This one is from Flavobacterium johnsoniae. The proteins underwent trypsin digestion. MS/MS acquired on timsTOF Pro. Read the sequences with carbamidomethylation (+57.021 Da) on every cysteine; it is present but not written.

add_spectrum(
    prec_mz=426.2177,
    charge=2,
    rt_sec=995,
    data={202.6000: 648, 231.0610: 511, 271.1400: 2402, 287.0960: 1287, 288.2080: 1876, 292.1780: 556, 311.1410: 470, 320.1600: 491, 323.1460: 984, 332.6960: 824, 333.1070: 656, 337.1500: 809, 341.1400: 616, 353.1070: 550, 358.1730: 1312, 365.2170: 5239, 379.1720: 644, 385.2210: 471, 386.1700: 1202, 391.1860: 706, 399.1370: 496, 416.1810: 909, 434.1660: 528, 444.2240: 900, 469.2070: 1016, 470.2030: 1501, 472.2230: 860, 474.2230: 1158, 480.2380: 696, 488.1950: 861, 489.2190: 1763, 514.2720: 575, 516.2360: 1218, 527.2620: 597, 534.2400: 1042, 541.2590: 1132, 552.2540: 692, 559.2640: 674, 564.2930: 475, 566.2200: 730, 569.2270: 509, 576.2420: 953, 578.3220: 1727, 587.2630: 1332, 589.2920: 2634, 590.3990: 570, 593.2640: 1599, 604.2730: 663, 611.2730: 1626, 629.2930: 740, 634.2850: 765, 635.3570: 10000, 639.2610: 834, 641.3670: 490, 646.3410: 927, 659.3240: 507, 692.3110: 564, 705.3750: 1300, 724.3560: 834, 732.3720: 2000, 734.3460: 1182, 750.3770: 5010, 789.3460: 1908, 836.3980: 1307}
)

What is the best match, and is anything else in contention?
TDGNVFAK
Confidence in the match: fairly high, 95%
Alternatives: none close

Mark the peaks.
y3 = 365.22 | y5 = 578.32 | y6 = 635.36 | y7 = 750.38 | b6 = 634.29 | y7-H2O = 732.37 | b5-H2O = 469.21 | GNV internal = 271.14 | DGN internal = 287.10

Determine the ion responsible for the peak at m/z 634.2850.
Peak m/z 634.2850 -> b6: the first 6 residues (TDGNVF), charge 1+.

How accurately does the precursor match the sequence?
Taking 426.2165 as the calculated m/z, the error equals +2.8 ppm.